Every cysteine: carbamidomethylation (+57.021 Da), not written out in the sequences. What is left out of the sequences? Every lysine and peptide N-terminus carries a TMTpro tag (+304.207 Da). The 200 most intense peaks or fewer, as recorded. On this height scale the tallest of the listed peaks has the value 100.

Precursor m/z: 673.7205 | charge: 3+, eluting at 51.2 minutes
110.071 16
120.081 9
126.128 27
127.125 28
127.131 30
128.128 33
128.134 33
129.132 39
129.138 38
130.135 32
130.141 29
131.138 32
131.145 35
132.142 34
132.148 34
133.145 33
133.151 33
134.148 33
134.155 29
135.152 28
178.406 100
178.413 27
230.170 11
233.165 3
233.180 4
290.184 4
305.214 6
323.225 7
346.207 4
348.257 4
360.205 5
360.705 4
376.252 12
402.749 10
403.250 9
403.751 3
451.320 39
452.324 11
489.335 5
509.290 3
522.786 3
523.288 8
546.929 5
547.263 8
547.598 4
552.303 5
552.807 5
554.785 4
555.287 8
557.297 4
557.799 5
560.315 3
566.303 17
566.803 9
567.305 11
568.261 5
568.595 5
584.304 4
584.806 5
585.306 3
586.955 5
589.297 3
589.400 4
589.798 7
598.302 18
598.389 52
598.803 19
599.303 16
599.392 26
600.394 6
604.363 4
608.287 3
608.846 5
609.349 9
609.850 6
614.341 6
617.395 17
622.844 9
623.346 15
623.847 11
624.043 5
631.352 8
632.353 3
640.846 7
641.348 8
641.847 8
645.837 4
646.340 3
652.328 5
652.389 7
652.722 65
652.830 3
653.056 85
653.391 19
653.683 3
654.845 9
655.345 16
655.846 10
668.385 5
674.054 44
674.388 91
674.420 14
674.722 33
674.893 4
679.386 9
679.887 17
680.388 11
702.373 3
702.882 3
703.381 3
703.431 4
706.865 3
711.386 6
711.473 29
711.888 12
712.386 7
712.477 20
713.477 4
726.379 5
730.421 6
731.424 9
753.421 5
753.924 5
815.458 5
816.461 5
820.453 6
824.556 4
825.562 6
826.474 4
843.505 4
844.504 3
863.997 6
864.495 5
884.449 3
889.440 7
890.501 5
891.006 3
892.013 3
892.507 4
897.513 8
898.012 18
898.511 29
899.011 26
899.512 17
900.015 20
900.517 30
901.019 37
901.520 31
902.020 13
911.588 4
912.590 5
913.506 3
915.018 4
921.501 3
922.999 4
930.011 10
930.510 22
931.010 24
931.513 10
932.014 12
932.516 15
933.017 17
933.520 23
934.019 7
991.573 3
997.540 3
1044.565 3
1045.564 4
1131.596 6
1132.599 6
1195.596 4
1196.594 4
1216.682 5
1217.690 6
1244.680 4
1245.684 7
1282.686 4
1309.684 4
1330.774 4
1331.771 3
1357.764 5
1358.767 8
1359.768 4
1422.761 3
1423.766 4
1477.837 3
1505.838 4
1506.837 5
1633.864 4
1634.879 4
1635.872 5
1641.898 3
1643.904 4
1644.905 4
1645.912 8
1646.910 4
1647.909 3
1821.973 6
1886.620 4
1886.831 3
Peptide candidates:
#1 REEIM[+15.9949]ESILFK | 98%
Precursor mass error: +1.4 ppm; Intensity explained: 38%; Bond coverage: 6 of 10; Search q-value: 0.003; Neutral mass: 2018.140 Da; Order taken from the database: R1-E3, I4-E6
Peak identities: y1 +K (451.320), y2 +F (598.389), y3 +L (711.473), y4 +I (824.556), y5 +S (911.588), b3(2+) +REE (360.205), b6(2+) +IM[+15.9949]E (554.785), b7 +S (1195.596), b7(2+) (598.302), b8(2+) +I (654.845), b9(2+) +L (711.386), b3-17 (702.373), b4-17 (815.458), b6-64 (1044.565), b7-64 (1131.596), b7-18(2+) (589.297), b8-64 (1244.680), b8-18(2+) (645.837), b9-64 (1357.764), p-64(3+) (652.389), immonium F (120.081), whole tag (305.214), reporter (126.128), reporter (127.125), reporter (127.131), reporter (128.128), reporter (128.134), reporter (129.132), reporter (129.138), reporter (130.135), reporter (130.141), reporter (131.138), reporter (131.145), reporter (132.142), reporter (132.148), reporter (133.145), reporter (133.151), reporter (134.148), reporter (134.155), reporter (135.152), b3(2+)+i (360.705), y1+i (452.324), b7(2+)+i (598.803), b7(2+)+2i (599.303), y2+i (599.392), y2+2i (600.394), b8-18(2+)+i (646.340), b3-17+i (703.381), y3+i (712.477), y3+2i (713.477), b6-64+i (1045.564), b7-64+i (1132.599), b7+i (1196.594), b9-64+i (1358.767), b9-64+2i (1359.768)

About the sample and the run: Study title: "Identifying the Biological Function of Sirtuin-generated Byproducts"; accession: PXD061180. Species sampled: Homo sapiens. Experimental condition: strain: HCT116; material: cell lysate; extract: soluble fraction after 48-58 °C heat gradient; multiplexed treatments: water control, O-acetyl-ADP-ribose, ADP-ribose, nicotinamide, NAD, AMP (1 mM each). Proteins were cut into peptides with trypsin. Tandem mass spectra were obtained on Orbitrap Fusion Lumos by means of HCD fragmentation.